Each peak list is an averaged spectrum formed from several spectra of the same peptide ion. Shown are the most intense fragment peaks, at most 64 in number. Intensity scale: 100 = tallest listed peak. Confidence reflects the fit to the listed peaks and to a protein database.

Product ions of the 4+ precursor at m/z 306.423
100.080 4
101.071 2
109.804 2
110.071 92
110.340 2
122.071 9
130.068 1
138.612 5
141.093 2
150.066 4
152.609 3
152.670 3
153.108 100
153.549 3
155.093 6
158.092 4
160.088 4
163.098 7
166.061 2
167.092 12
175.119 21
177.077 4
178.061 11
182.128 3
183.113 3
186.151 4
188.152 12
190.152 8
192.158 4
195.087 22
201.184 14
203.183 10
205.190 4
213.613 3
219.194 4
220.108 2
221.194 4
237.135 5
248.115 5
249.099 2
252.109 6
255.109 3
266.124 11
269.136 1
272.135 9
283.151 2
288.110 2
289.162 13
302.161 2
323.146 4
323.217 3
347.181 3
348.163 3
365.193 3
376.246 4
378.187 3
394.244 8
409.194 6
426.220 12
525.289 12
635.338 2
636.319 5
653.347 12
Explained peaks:
175.119 y1 +R
289.162 y2 +N
426.220 y3 +H
213.613 y3^2
525.289 y4 +V
653.347 y5 +Q
376.246 b1 +[iTRAQ8plex]-A
158.092 y1-NH3
272.135 y2-NH3
409.194 y3-NH3
636.319 y5-NH3
323.146 internal GHQ
365.193 internal HQV
101.071 Imm-Q
110.071 Imm-H
Best hit: [iTRAQ8plex]-AGHQVHNR
Confidence in the match: near certain, 99%
Other possibilities: none close
PTMs: an iTRAQ 8-plex tag on the N-terminus | Share of listed intensity explained: 37% | Cleavages seen: 6 of 7 | Residues the ladder does not order: G2-H3

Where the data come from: The material is from Arabidopsis thaliana. Fragmentation mode: HCD.